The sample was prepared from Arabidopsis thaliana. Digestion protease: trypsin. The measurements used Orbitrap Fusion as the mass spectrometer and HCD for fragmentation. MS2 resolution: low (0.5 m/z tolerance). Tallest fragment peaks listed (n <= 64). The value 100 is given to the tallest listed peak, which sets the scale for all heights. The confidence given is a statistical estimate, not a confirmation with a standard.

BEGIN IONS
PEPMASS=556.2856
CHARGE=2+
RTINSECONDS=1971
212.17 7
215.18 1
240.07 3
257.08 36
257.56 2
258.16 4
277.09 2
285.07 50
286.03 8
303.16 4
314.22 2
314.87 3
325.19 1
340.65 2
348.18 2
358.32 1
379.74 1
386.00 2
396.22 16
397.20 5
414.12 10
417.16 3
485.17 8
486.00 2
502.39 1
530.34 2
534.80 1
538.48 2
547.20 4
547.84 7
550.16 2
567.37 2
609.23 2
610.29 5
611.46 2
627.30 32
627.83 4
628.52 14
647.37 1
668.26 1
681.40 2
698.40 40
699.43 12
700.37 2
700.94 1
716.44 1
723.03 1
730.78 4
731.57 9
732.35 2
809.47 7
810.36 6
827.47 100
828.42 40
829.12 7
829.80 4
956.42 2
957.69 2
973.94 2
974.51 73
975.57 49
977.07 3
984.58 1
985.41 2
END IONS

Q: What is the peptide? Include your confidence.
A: HFEAPINAGR, probability 0.99

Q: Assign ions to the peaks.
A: {"257.08": "a2", "285.07": "b2", "303.16": "y3", "396.22": "b3-18", "397.20": "b3-18 M+1", "414.12": "b3", "417.16": "y4", "485.17": "b4", "486.00": "b4 M+1", "610.29": "y6-17", "611.46": "y6-17 M+1", "627.30": "y6", "681.40": "y7-17", "698.40": "y7", "699.43": "y7 M+1", "827.47": "y8", "828.42": "y8 M+1", "974.51": "y9", "975.57": "y9 M+1"}

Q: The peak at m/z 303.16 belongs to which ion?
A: What appears at m/z 303.16 is y3, namely the last 3 residues (AGR), charge 1+.